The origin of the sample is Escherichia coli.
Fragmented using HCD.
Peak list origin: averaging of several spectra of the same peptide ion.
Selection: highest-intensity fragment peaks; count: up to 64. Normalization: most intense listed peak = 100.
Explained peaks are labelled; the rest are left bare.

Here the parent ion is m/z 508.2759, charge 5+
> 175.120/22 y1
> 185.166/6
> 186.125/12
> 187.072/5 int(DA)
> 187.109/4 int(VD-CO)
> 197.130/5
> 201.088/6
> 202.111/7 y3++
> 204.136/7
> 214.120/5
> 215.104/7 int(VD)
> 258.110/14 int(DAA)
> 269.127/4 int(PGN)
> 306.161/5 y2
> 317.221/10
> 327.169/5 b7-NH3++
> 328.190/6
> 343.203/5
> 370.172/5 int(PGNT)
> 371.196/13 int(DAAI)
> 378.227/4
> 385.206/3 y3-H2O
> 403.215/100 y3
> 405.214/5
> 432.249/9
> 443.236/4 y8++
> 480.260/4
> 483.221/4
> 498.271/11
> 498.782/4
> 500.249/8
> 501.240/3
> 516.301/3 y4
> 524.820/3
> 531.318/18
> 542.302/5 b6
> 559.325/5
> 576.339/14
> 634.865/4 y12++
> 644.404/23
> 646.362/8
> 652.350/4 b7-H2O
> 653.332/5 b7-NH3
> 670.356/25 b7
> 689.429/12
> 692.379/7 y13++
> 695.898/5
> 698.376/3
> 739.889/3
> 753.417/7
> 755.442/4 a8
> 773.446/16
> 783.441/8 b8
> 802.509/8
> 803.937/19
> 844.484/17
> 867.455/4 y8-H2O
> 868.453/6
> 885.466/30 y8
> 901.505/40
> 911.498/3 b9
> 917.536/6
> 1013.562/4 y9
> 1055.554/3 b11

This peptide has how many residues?
It has 25 residues.

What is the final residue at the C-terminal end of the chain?
Arginine (R).

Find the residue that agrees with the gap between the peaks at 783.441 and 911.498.
Peak-to-peak difference 128.057; matches glutamine (Q), residue mass 128.059.

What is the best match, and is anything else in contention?
GLKAGDQIQSGVDAAIKPGNTLPMR
Estimated probability: 99%
Also possible: none in contention

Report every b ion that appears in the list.
b6, b7, b8, b9 and b11.

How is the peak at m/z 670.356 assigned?
m/z 670.356, ion b7, the first 7 residues (GLKAGDQ), charge 1+.

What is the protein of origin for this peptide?
Large ribosomal subunit protein uL2 (rplB, P60422), residues 109 to 133.

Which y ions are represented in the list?
y1, y2, y3, y4, y8, y9, y12 and y13.